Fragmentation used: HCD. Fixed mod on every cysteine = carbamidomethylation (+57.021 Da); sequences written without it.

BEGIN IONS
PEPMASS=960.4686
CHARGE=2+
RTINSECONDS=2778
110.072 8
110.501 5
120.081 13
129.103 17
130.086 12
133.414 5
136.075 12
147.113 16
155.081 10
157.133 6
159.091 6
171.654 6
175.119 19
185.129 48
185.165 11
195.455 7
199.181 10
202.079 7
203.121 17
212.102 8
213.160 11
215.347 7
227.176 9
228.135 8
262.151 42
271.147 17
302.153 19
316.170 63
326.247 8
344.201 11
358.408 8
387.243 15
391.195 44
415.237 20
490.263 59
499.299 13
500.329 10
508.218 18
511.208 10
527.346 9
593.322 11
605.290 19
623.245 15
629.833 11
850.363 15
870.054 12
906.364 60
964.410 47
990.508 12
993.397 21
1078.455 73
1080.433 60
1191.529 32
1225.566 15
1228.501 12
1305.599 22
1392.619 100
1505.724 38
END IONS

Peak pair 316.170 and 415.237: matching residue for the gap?
Gap 99.067: valine (V), residue mass 99.068.

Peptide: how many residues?
The peptide is 17 residues long.

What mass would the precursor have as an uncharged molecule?
1918.923 Da; that is (m/z − 1.00728) times 2.

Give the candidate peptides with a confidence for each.
* LAMVLSNLNNNMDVESR: 0.99

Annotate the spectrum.
a2+: 157.133
y1+: 175.119
b2+: 185.129
int(VL-CO): 185.165
int(VL): 213.160
int(NL): 228.135
y2+: 262.151
int(AMV): 302.153
b3+: 316.170
int(MVL): 344.201
a4+: 387.243
y3+: 391.195
b4+: 415.237
y4+: 490.263
y5+: 605.290
y8+: 964.410
y9+: 1078.455
y12+: 1392.619

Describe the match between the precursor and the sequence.
theoretical_mz=960.4693; error=-0.7 ppm.